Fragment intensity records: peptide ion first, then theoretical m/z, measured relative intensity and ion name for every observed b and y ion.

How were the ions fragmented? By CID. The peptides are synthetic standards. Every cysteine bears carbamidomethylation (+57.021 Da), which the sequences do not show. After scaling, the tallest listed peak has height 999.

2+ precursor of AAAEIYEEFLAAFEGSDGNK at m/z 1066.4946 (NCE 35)
318.177 20 y3
433.204 50 y4
456.245 20 b5
520.236 60 y5
577.258 250 y6
619.309 30 b6
706.300 270 y7
748.351 50 b7
853.369 789 y8
877.394 90 b8
895.418 20 y16^2
924.406 949 y9
959.939 30 y17^2
995.443 999 y10
1024.462 370 b9
1030.976 20 y19^2
1108.527 280 y11
1137.546 669 b10
1208.583 749 b11
1255.595 240 y12
1279.620 649 b12
1384.638 150 y13
1426.689 330 b13
1513.681 130 y14
1555.731 270 b14
1612.753 70 b15
1676.744 150 y15
1699.785 70 b16
1789.828 20 y16
1814.812 40 b17
1871.833 10 b18
1985.876 50 b19

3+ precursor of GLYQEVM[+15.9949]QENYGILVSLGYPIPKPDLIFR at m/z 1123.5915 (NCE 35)
444.769 20 y7^2
493.295 50 y8^2
548.355 50 y4
549.837 10 y9^2
591.277 40 b5
598.364 140 y10^2
663.382 20 y5
679.895 90 y11^2
690.346 80 b6
708.406 50 y12^2
760.435 70 y6
764.948 50 y13^2
808.464 220 y14^2
837.381 120 b7
857.998 140 y15^2
888.530 30 y7
914.540 150 y16^2
965.440 100 b8
971.082 90 y17^2
985.583 210 y8
999.593 340 y18^2
1081.125 190 y19^2
1094.482 160 b9
1098.667 70 y9
1138.146 220 y20^2
1195.720 140 y10
1202.667 539 y21^2
1208.525 40 b10
1266.697 589 y22^2
1340.214 999 y23^2
1353.696 30 b24^2
1358.783 120 y11
1371.589 70 b11
1389.749 629 y24^2
1411.209 10 b25^2
1415.805 40 y12
1428.610 30 b12
1454.270 100 y25^2
1467.751 20 b26^2
1518.299 30 y26^2
1524.294 40 b27^2
1528.889 10 y13
1541.694 60 b13
1597.828 10 b28^2
1599.831 30 y27^2
1615.921 20 y14
1654.778 50 b14
1656.373 30 y28^2
1753.847 20 b15
1840.879 20 b16
1998.179 20 y18

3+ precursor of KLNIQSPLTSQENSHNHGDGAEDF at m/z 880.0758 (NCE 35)
281.113 45 y2
356.229 45 b3
410.156 45 y3
469.313 136 b4
538.214 91 y5
593.231 45 y11^2
597.372 136 b5
650.253 91 y12^2
653.241 91 y6
684.404 182 b6
710.263 272 y7
714.774 227 y13^2
770.902 91 b14^2
781.457 636 b7
822.319 136 y15^2
839.431 227 b15^2
847.322 363 y8
894.541 136 b8
896.453 136 b16^2
929.385 45 y17^2
961.365 227 y9
964.982 590 b17^2
977.912 363 y18^2
993.493 227 b18^2
995.588 227 b9
1021.428 500 y19^2
1051.006 999 b19^2
1079.517 136 b20^2
1082.620 91 b10
1085.457 182 y20^2
1098.424 136 y10
1115.036 681 b21^2
1141.999 272 y21^2
1179.557 318 b22^2
1185.456 91 y11
1199.021 545 y22^2
1210.679 91 b11
1237.071 91 b23^2
1255.563 272 y23^2
1299.499 136 y12
1339.722 91 b12
1428.541 91 y13
1453.765 45 b13

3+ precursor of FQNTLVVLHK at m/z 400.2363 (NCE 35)
147.113 40 y1
199.132 40 y3^2
248.666 260 y4^2
276.134 150 b2
284.172 80 y2
298.200 240 y5^2
354.742 60 y6^2
390.177 80 b3
462.287 999 y8^2
491.225 300 b4
496.324 799 y4
526.317 390 y9^2
595.393 619 y5
604.309 280 b5
703.377 100 b6
708.477 40 y6
802.446 10 b7